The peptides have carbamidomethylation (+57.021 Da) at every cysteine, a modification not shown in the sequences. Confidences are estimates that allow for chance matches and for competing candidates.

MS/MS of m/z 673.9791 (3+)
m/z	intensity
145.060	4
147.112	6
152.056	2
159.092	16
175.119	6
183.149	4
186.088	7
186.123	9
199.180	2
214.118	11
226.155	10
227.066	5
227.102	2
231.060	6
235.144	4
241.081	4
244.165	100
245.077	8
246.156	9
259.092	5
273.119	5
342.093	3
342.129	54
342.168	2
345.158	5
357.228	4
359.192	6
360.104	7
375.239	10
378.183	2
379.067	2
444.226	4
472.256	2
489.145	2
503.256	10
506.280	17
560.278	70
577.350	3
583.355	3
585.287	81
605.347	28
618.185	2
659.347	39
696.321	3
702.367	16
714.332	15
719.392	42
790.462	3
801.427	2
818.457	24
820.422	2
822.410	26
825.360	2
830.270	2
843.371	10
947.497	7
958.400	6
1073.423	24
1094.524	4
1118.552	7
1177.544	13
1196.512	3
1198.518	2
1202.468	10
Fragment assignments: 147.112 y1; 186.123 VN-CO internal; 214.118 VN internal; 226.155 y2-H2O; 227.066 ED-H2O internal; 227.102 EP internal; 231.060 DD internal; 241.081 EE-H2O internal; 244.165 y2; 245.077 ED internal; 259.092 EE internal; 342.093 EDD-H2O internal; 342.129 PED internal; 342.168 y3-NH3; 345.158 MVN internal; 357.228 b3-H2O; 359.192 y3; 360.104 EDD internal; 375.239 b3; 378.183 FVM internal; 444.226 VMVN internal; 489.145 EDDE internal; 506.280 b4; 577.350 a5; 585.287 y5; 605.347 b5; 696.321 y6-H2O; 702.367 b6-NH3; 714.332 y6; 719.392 b6; 790.462 a7; 801.427 b7-NH3; 818.457 b7; 825.360 y7-H2O; 843.371 y7; 947.497 b8; 958.400 y8; 1073.423 y9; 1177.544 b10; 1202.468 y10
Likeliest peptide: KFVMVNVEDDEEPEDPK (confident, 99%)
Mods: none; Elemental formula: C87H134N20O33S; Mass error: +0.6 ppm; Bonds covered: 13 of 16; Protein match: Thioredoxin domain-containing protein (txdc-12.2, Q9N5S7); Order not shown by the fragments: K1-V3, P13-E14

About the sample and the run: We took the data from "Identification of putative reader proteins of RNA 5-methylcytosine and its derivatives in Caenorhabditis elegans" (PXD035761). The sample comes from Caenorhabditis elegans. Conditions of this sample: material: whole worm lysate, RNA bait pulldown; time: gravid adult; medium: NGM plates with E. coli HB101. Digestion: trypsin. The data come from Q Exactive. Processing: isotope clusters collapsed and converted to charge 1; other peaks left as measured.